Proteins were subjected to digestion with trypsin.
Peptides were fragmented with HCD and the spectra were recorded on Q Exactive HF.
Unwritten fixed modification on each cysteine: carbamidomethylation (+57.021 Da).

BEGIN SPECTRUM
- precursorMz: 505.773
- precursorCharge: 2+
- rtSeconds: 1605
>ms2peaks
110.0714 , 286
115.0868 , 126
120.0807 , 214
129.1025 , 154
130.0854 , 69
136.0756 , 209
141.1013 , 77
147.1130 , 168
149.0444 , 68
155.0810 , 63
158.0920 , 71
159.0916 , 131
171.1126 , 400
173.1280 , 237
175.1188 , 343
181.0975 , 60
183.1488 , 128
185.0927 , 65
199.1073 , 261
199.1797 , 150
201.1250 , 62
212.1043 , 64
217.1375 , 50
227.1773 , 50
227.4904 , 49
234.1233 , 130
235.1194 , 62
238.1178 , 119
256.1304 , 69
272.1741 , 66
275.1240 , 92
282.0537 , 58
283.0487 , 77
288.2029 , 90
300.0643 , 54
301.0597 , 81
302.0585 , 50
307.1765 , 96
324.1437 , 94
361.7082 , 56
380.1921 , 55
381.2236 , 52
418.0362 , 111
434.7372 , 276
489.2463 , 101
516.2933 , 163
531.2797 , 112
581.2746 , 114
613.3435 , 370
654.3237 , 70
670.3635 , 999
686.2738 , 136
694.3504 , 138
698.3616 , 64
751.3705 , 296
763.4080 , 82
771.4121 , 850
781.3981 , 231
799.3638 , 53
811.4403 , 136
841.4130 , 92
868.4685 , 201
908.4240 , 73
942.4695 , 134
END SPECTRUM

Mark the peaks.
516.2933 y4
613.3435 y5
307.1765 y5²⁺
670.3635 y6
771.4121 y7
868.4685 y8
434.7372 y8²⁺
380.1921 b5-H2O
115.0868 a2
238.1178 PTG-H2O internal
256.1304 PTG internal
120.0807 imm(F)

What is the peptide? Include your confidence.
1) AAPTGPPRPF (high)